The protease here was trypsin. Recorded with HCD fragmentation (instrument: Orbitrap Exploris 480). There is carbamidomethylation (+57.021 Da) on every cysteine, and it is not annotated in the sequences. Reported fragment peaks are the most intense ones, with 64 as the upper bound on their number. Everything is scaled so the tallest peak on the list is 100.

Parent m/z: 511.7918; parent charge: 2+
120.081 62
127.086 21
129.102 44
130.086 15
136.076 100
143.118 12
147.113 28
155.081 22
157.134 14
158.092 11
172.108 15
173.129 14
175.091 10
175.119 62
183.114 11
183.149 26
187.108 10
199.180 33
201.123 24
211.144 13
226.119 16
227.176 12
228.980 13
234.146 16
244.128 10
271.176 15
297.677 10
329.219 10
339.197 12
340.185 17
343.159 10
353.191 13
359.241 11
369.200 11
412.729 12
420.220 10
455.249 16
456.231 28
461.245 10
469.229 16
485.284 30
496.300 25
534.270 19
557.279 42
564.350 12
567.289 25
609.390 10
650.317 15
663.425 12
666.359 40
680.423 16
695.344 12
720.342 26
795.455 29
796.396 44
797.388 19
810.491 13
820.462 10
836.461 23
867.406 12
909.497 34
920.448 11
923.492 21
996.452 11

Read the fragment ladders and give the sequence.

The neutral mass calculated from the precursor m/z 511.7918 and charge 2+ is 1021.569 Da.

y-ion series, C-terminus onward, starting at 19.018 (water plus a proton):
y1 175.119: +156.101 = R
y3 359.241: +184.122 = a gap (could be A + L/I, in either order)
y4 496.300: +137.059 = H
y5 609.390: +113.090 = L/I
y6 680.423: +71.033 = A
y7 795.455: +115.032 = D
y8 909.497: +114.042 = N
MH+ exceeds the last y ion by 113.08, corresponding to L/I

These singly charged ions give only part of the sequence: LNDALH<184.122>R. I and L are not distinguished.

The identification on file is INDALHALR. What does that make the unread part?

The gap of 184.122 is AL, calculated 184.121.
Its calculated mass is 1021.567 Da, and the precursor gives 1021.569.

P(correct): 0.99
Assignments: y1-NH3 (158.092), y1 (175.119), y2-NH3 (271.176), b3 (343.159), y3 (359.241), y8^2+ (455.249), y4 (496.300), y5 (609.390), y6 (680.423), y7 (795.455), y8 (909.497)